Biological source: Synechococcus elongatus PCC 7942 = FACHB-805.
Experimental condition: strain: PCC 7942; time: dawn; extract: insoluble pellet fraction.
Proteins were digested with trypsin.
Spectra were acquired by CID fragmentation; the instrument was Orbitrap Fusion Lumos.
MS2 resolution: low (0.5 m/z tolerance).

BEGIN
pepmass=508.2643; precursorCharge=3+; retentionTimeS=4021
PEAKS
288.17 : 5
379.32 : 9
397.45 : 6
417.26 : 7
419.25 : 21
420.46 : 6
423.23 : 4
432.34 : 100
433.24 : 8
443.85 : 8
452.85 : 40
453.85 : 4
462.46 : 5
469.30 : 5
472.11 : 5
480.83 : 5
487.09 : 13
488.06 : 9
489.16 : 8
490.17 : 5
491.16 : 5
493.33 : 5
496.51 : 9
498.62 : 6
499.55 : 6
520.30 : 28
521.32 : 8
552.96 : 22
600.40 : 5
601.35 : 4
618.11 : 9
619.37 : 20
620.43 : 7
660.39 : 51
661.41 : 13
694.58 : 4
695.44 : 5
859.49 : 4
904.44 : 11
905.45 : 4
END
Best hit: [+229.1629]-VTDDPM[+15.9949]VTPFR - 0.99
Modifications: a TMT 6/10/11-plex tag on the N-terminus and oxidation on M6
Molecular formula: C64[13C]4H108N15[15N]O21S
Error: +0.7 ppm
Source protein: NAD(P)H-quinone oxidoreductase subunit I (ndhI, Q31NJ5)
Position in protein: 149-159
Organism: Synechococcus elongatus
Order not fixed by the main ion series: V1-D4, P9-R11
Assignments: b5++ at 379.32, y3+ at 419.25, y7++ at 432.34, b6-H2O++ at 443.85, b6++ at 452.85, b7-H2O++ at 493.33, y4+ at 520.30, y4+ M+1 at 521.32, b8++ at 552.96, y5+ at 619.37, y5+ M+1 at 620.43, b4+ at 660.39, b4+ M+1 at 661.41, b6+ at 904.44, b6+ M+1 at 905.45